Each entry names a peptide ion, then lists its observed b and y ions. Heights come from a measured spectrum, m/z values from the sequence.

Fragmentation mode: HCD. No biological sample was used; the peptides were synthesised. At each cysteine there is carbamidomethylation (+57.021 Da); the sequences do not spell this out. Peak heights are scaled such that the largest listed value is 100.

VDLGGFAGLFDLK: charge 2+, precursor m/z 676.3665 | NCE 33
147.113,20% (y1); 215.103,56% (b2); 260.197,29% (y2); 328.187,8% (b3)
375.224,23% (y3); 385.208,5% (b4); 442.230,3% (b5); 522.292,21% (y4)
635.376,10% (y5); 692.398,50% (y6); 763.435,55% (y7); 910.503,18% (y8)
967.525,42% (y9); 1024.546,100% (y10); 1137.630,25% (y11); 1252.657,16% (y12)

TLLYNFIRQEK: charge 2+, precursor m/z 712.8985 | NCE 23
147.113,26% (y1); 215.139,57% (b2); 276.155,8% (y2); 328.223,41% (b3)
404.214,10% (y3); 491.286,12% (b4); 549.291,43% (y8²⁺); 560.315,30% (y4)
575.324,6% (b9²⁺); 605.329,4% (b5); 605.833,100% (y9²⁺); 639.846,11% (b10²⁺)
662.375,10% (y10²⁺); 673.399,19% (y5); 752.398,10% (b6); 820.468,16% (y6)
865.482,3% (b7); 934.510,35% (y7); 1021.583,13% (b8); 1097.574,41% (y8)
1149.641,8% (b9); 1210.658,20% (y9); 1278.684,23% (b10)

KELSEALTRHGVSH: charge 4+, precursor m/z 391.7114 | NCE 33
156.077,100% (y1); 171.592,1% (y3²⁺); 200.103,1% (y4²⁺); 229.634,1% (b4²⁺)
243.109,41% (y2); 258.145,8% (b2); 265.140,2% (y7³⁺); 268.632,3% (y5²⁺)
294.155,2% (b5²⁺); 302.835,9% (y8³⁺); 326.514,6% (y9³⁺); 329.674,1% (b6²⁺)
342.177,3% (y3); 346.683,5% (y6²⁺); 369.528,1% (y10³⁺); 371.229,14% (b3)
397.207,51% (y7²⁺); 398.539,1% (y11³⁺); 399.199,9% (y4); 436.234,1% (y12³⁺)
436.740,1% (b8²⁺); 441.246,5% (b12³⁺); 453.749,32% (y8²⁺); 458.261,10% (b4)
470.256,1% (b13³⁺); 489.267,20% (y9²⁺); 514.790,1% (b9²⁺); 536.258,4% (y5)
553.789,3% (y10²⁺); 587.304,7% (b5); 597.305,5% (y11²⁺); 658.341,4% (b6)
692.359,1% (y6); 793.406,3% (y7); 906.490,1% (y8); 977.528,1% (y9)

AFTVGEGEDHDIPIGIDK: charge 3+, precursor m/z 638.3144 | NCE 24
147.113,6% (y1); 219.113,25% (b2); 262.140,4% (y2); 320.160,16% (b3)
321.695,2% (y6²⁺); 375.224,1% (y3); 419.229,2% (b4); 432.245,3% (y4)
504.280,1% (y9²⁺); 561.793,3% (y10²⁺); 626.314,6% (y11²⁺); 642.382,15% (y6)
654.825,11% (y12²⁺); 719.346,6% (y13²⁺); 747.857,100% (y14²⁺); 797.391,45% (y15²⁺)
847.915,99% (y16²⁺); 921.449,3% (y17²⁺)

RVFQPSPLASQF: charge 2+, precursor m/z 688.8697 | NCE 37
166.086,25% (y1); 256.177,6% (b2); 294.145,11% (y2); 358.198,20% (b6²⁺)
381.177,5% (y3); 403.245,23% (b3); 406.724,12% (b7²⁺); 452.214,1% (y4)
463.266,5% (b8²⁺); 498.785,2% (b9²⁺); 531.304,100% (b4); 542.301,1% (b10²⁺)
565.298,1% (y5); 628.357,4% (b5); 662.351,6% (y6); 715.389,87% (b6)
749.383,1% (y7); 812.441,5% (b7); 846.436,1% (y8); 925.525,46% (b8)
996.562,33% (b9); 1083.595,14% (b10); 1211.653,3% (b11)

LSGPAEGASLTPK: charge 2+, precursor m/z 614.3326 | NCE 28
147.113,8% (y1); 201.123,16% (b2); 244.166,37% (y2); 258.145,4% (b3)
345.213,12% (y3); 426.235,3% (b5); 458.297,2% (y4); 485.764,79% (y10²⁺)
514.275,100% (y11²⁺); 545.329,10% (y5); 555.277,10% (b6); 557.791,24% (y12²⁺)
616.366,7% (y6); 673.388,59% (y7); 802.430,27% (y8); 873.468,11% (y9)
970.520,11% (y10); 984.500,5% (b11); 1027.542,25% (y11); 1114.574,12% (y12)

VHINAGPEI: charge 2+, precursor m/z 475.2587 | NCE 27
132.102,38% (y1); 237.135,12% (b2); 268.153,2% (b5²⁺); 296.664,10% (b6²⁺)
345.190,5% (b7²⁺); 350.219,11% (b3); 358.197,14% (y3); 409.711,7% (b8²⁺)
415.219,3% (y4); 464.262,7% (b4); 486.256,1% (y5); 535.299,17% (b5)
592.320,100% (b6); 689.373,3% (b7); 818.416,53% (b8)

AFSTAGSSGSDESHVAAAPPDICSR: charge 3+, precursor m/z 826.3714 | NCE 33
175.119,4% (y1); 219.113,35% (b2); 262.151,3% (y2); 306.145,9% (b3)
374.176,3% (y6²⁺); 407.193,2% (b4); 422.182,5% (y3); 422.703,19% (y7²⁺)
478.230,2% (b5); 535.266,32% (y4); 622.283,1% (b7); 647.322,3% (y12²⁺)
650.293,5% (y5); 690.838,1% (y13²⁺); 747.345,13% (y6); 755.359,2% (y14²⁺)
812.873,1% (y15²⁺); 844.398,100% (y7); 856.389,2% (y16²⁺); 884.900,5% (y17²⁺)
915.435,28% (y8); 928.416,7% (y18²⁺); 971.924,4% (b21²⁺); 971.932,4% (y19²⁺)
986.472,26% (y9); 1000.442,16% (y20²⁺); 1035.961,8% (y21²⁺); 1057.510,49% (y10)
1086.485,8% (y22²⁺); 1130.001,5% (y23²⁺); 1203.535,1% (y24²⁺); 1293.637,5% (y12)
1380.669,3% (y13); 1509.711,1% (y14)

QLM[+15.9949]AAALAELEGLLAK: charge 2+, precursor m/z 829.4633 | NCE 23
147.113,20% (y1); 218.150,18% (y2); 242.150,41% (b2); 331.234,19% (y3)
389.185,29% (b3); 460.222,15% (b4); 501.340,26% (y5); 531.260,31% (b5)
602.297,27% (b6); 630.382,23% (y6); 708.892,30% (y14²⁺); 715.381,76% (b7)
743.466,19% (y7); 786.418,32% (b8); 872.509,57% (y8); 943.546,100% (y9)
1056.630,74% (y10); 1127.667,97% (y11); 1198.704,30% (y12); 1416.777,25% (y14)

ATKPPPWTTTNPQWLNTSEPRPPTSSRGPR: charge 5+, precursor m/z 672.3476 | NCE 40
173.092,23% (b2); 175.119,38% (y1); 272.172,58% (y2); 296.676,3% (b6²⁺)
301.187,9% (b3); 329.193,30% (y3); 330.183,5% (y6²⁺); 398.240,12% (b4)
403.227,61% (y11³⁺); 429.233,4% (y8²⁺); 440.240,6% (b8²⁺); 475.252,5% (y13³⁺)
477.759,38% (y9²⁺); 495.293,8% (b5); 508.934,22% (y14³⁺); 541.287,16% (b10²⁺)
546.948,32% (y15³⁺); 584.643,32% (y16³⁺); 592.345,4% (b6); 604.336,100% (y11²⁺)
646.670,20% (y17³⁺); 659.358,5% (y6); 668.858,7% (y12²⁺); 689.356,7% (y18³⁺)
712.374,27% (y13²⁺); 721.707,10% (y19³⁺); 762.898,25% (y14²⁺); 778.425,11% (b7)
819.919,58% (y15²⁺); 876.461,33% (y16²⁺); 879.472,6% (b8); 954.512,17% (y9)
969.501,27% (y17²⁺); 1033.530,9% (y18²⁺); 1195.611,7% (b11)

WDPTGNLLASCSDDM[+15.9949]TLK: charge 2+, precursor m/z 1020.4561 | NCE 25
147.113,6% (y1); 260.197,4% (y2); 302.114,7% (b2); 508.280,4% (y4)
623.307,6% (y5); 784.362,11% (b7); 825.366,5% (y7); 869.903,100% (y16²⁺)
897.446,15% (b8); 927.416,4% (y17²⁺); 968.484,10% (b9); 985.396,12% (y8)
1072.429,23% (y9); 1143.466,27% (y10); 1256.550,21% (y11); 1369.634,7% (y12)
1540.698,4% (y14); 1738.799,6% (y16)

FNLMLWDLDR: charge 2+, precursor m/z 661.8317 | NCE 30
175.119,15% (y1); 262.119,100% (b2); 290.146,4% (y2); 375.203,47% (b3)
403.230,18% (y3); 409.214,1% (y6²⁺); 474.734,1% (y7²⁺); 506.243,5% (b4)
518.257,21% (y4); 619.327,3% (b5); 704.336,69% (y5); 805.407,1% (b6)
817.420,75% (y6); 948.461,60% (y7); 1061.545,38% (y8); 1175.588,6% (y9)

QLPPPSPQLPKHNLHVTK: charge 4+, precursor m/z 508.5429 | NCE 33
147.113,26% (y1); 242.150,30% (b2); 248.160,34% (y2); 339.203,17% (b3)
347.229,16% (y3); 358.545,5% (y9³⁺); 424.741,17% (y7²⁺); 436.255,5% (b4)
471.277,25% (y12³⁺); 484.288,13% (y4); 500.288,5% (y13³⁺); 532.639,19% (y14³⁺)
533.308,17% (b5); 537.314,45% (y9²⁺); 564.990,100% (y15³⁺); 592.345,4% (b11²⁺)
593.856,13% (y10²⁺); 597.341,18% (y16³⁺); 620.340,14% (b6); 657.886,4% (y11²⁺)
706.412,61% (y12²⁺); 711.415,10% (y6); 717.393,4% (b7); 749.928,16% (y13²⁺)
798.454,54% (y14²⁺); 846.981,28% (y15²⁺); 848.474,21% (y7); 1073.621,29% (y9)

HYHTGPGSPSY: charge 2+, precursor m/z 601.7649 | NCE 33
182.081,17% (y1); 269.113,29% (y2); 298.632,3% (b5²⁺); 301.130,23% (b2)
347.159,2% (b6²⁺); 366.166,100% (y3); 375.670,10% (b7²⁺); 419.186,22% (b8²⁺)
438.188,13% (b3); 453.198,6% (y4); 467.712,11% (b9²⁺); 511.228,14% (b10²⁺)
539.236,9% (b4); 596.258,22% (b5); 607.272,9% (y6); 664.294,8% (y7)
693.310,2% (b6); 750.332,13% (b7); 765.341,2% (y8); 837.364,46% (b8)
902.400,2% (y9); 934.417,4% (b9); 1021.449,4% (b10); 1065.464,3% (y10)